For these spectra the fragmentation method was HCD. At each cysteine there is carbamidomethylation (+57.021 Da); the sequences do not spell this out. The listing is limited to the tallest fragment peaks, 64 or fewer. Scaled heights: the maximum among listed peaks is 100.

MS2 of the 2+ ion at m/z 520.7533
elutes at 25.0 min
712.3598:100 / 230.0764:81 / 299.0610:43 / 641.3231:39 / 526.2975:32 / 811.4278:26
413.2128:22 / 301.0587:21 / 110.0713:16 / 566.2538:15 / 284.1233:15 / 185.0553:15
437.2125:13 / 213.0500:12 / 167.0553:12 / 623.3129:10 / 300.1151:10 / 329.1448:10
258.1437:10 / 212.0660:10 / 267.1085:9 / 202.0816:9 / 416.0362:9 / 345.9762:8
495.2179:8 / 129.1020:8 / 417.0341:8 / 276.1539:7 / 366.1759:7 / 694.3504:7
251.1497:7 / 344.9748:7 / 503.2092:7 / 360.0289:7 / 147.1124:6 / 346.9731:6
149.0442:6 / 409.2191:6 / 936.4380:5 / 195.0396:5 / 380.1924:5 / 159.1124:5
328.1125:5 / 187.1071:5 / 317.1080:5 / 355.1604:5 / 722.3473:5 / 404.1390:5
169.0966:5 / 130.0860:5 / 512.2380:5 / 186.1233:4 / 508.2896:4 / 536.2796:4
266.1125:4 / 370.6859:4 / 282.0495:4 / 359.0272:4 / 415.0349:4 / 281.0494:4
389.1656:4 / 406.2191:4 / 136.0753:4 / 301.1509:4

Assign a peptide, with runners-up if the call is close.
#1 DNVADLHEK 0.99

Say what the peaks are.
147.1124 → y1
276.1539 → y2
413.2128 → y3
526.2975 → y4
641.3231 → y5
712.3598 → y6
811.4278 → y7
406.2191 → y7^2+
230.0764 → b2
329.1448 → b3
129.1020 → y1-H2O
130.0860 → y1-NH3
258.1437 → y2-H2O
508.2896 → y4-H2O
623.3129 → y5-H2O
694.3504 → y6-H2O
212.0660 → b2-H2O
213.0500 → b2-NH3
202.0816 → a2
301.1509 → a3
512.2380 → precursor-NH3^2+
251.1497 → internal LH
267.1085 → internal HE
366.1759 → internal DLH
380.1924 → internal LHE
437.2125 → internal ADLH
495.2179 → internal DLHE
110.0713 → Imm-H